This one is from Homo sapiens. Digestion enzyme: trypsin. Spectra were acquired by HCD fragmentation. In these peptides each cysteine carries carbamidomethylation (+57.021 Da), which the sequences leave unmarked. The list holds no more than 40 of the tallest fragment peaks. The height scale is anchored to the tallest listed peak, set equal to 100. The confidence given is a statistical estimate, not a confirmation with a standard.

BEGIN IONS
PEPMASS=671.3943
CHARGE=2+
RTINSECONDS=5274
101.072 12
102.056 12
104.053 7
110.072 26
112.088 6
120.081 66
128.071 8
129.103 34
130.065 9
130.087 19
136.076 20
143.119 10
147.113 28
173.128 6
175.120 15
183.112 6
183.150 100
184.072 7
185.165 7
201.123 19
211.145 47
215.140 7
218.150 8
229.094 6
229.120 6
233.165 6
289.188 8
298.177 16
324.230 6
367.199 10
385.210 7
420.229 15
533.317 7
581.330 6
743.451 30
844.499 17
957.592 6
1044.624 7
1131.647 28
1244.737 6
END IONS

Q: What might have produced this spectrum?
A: PLSSLTPLIMAAK
Posterior probability: 0.99
Other candidates: -

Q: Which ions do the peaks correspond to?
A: {"a2": 183.150, "b2": 211.145, "y1-H2O": 129.103, "y7": 743.451, "y11": 1131.647, "y1": 147.113, "y2-NH3": 201.123, "y1-NH3": 130.087, "y8": 844.499, "b3": 298.177, "y4": 420.229, "b4-H2O": 367.199, "y3": 289.188, "y2": 218.150, "b4": 385.210, "imm(M)": 104.053, "y10": 1044.624, "y5": 533.317, "internal LT": 215.140, "y9": 957.592, "internal PLI": 324.230, "y12": 1244.737, "b6-H2O": 581.330}

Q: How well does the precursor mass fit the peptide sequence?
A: Calc. m/z 671.3942, error +0.2 ppm.

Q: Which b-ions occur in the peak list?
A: b2, b3 and b4.

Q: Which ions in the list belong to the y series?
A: y1, y2, y3, y4, y5, y7, y8, y9, y10, y11 and y12.

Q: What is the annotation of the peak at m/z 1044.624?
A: Peak at m/z 1044.624, assigned y10: the last 10 residues (SLTPLIMAAK), charge 1+.